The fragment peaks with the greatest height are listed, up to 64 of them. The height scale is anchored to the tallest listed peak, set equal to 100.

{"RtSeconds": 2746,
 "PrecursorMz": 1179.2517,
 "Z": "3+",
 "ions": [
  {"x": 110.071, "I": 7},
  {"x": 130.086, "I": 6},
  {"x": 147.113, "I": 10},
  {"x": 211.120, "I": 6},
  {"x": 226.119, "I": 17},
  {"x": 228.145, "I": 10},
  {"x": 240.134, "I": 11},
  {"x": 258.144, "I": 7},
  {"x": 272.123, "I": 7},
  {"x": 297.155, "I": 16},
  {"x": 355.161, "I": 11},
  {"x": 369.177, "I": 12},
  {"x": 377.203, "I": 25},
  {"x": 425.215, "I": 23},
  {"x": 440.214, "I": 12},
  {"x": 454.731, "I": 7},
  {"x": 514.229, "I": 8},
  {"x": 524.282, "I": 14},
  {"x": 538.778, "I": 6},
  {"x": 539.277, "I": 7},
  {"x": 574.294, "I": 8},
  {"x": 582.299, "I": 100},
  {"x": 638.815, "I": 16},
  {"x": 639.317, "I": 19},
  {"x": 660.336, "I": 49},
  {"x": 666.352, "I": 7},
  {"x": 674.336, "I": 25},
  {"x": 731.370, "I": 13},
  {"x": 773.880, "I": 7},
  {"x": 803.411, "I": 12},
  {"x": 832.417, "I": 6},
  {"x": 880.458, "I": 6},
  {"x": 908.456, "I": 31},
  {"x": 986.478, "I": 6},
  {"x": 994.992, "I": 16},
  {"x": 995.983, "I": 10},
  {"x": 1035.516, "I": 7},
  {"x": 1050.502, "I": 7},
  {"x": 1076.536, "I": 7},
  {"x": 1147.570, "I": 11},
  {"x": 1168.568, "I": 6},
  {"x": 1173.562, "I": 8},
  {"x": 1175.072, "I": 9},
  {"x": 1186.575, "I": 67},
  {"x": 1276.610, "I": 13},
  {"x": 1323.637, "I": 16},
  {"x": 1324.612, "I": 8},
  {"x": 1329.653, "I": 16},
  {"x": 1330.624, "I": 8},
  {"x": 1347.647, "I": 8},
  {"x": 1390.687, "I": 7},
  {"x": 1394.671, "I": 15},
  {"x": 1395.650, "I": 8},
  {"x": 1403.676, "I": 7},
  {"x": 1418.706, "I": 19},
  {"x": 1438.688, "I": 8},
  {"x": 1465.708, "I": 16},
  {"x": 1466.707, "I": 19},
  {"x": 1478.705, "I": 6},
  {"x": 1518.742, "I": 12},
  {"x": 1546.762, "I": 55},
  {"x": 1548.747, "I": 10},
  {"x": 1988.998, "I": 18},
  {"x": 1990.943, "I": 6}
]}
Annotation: 110.07 -> H immonium, 130.09 -> y1-NH3, 147.11 -> y1, 211.12 -> b2-NH3, 226.12 -> QP internal, 228.15 -> b2, 240.13 -> PAA internal, 258.14 -> y2-H2O, 272.12 -> AAE internal, 297.16 -> AQP internal, 355.16 -> PEQ internal, 369.18 -> PAAE internal, 377.20 -> y3, 425.22 -> AQPQ internal, 440.21 -> PAAEA internal, 454.73 -> b10++, 514.23 -> PWTE internal, 524.28 -> PQAQV internal, 538.78 -> b12++, 539.28 -> b12++ M+1, 574.29 -> b13++, 582.30 -> b6, 638.82 -> b14++, 639.32 -> b14++ M+1, 660.34 -> y5, 674.34 -> b15++, 731.37 -> y6, 773.88 -> b17++, 832.42 -> y7, 880.46 -> a10, 908.46 -> b10, 986.48 -> y18-NH3++, 994.99 -> y18++, 1035.52 -> b22++, 1050.50 -> y19-NH3++, 1076.54 -> b12, 1147.57 -> b13, 1168.57 -> y10-H2O, 1175.07 -> b25++, 1186.58 -> y10, 1276.61 -> b14, 1323.64 -> y11, 1329.65 -> b15-H2O, 1330.62 -> b15-NH3, 1347.65 -> b15, 1394.67 -> y12, 1418.71 -> b16, 1465.71 -> y13, 1466.71 -> y13 M+1, 1546.76 -> b17, 1989.00 -> y18
Candidate: ARPAADPTGAPAAEAAQPQAQVAAHPEQTAPWTEK at M+1
Confidence: 90%
Close rivals: none in contention
Modified residues: none
Calculated mass: 3533.7288 Da
Intensity explained: 88%
Bond coverage: 18 of 34
Source protein: Perilipin-4 (PLIN4, Q96Q06)

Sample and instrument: Species sampled: Homo sapiens. The sample: clinical group: histologically normal; time: adult; material: urinary bladder; extract: basic reversed-phase peptide fractionation; method: basic reversed-phase fractionation, LTQ Orbitrap Elite; fraction: 24. Enzyme used for proteolysis: trypsin. The fragments were produced by HCD.